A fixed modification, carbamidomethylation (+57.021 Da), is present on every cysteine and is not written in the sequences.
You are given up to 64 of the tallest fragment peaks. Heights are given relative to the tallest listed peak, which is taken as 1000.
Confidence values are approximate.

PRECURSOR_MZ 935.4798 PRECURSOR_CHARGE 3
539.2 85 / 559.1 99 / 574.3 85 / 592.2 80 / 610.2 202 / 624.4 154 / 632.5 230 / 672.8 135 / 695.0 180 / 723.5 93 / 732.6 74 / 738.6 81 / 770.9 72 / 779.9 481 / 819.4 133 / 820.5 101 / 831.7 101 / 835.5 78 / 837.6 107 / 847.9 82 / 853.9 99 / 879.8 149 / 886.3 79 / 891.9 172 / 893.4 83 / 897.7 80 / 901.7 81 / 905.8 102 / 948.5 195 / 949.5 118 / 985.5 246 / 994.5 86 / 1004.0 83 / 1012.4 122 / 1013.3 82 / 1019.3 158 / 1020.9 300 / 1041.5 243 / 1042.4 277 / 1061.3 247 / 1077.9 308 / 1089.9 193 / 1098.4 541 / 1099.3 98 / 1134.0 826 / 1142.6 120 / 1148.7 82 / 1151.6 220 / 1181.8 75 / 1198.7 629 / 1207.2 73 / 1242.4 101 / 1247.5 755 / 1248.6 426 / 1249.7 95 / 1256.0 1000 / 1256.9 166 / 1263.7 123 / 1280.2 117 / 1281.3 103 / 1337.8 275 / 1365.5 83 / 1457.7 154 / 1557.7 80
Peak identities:
ion	m/z
y4	539.2
y5-18	592.2
y5	610.2
b12^2+	624.4
b13^2+	672.8
b20^3+	695.0
y6	723.5
b21^3+	732.6
b7	819.4
b24^3+	837.6
b17^2+	879.8
b20^2+	1041.5
b21^2+	1098.4
b22^2+	1134.0
b12	1247.5
b12 M+1	1248.6
b24^2+	1256.0
y24^2+	1280.2
b14	1457.7
y14	1557.7
Plausible peptides:
1. DMLGRVFNGSGLPIDKGPNLLAEDYL: high
Precursor error: -1.4 ppm | Protein: V-type proton ATPase subunit B (vma2, P31411) | Position in protein: 103-128

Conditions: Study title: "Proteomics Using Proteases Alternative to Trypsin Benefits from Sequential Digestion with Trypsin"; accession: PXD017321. Origin (species): Schizosaccharomyces pombe OY26. Fragment spectra were generated by CID and measured on LTQ Orbitrap Elite. Low-resolution MS/MS; allow 0.5 m/z on fragment masses.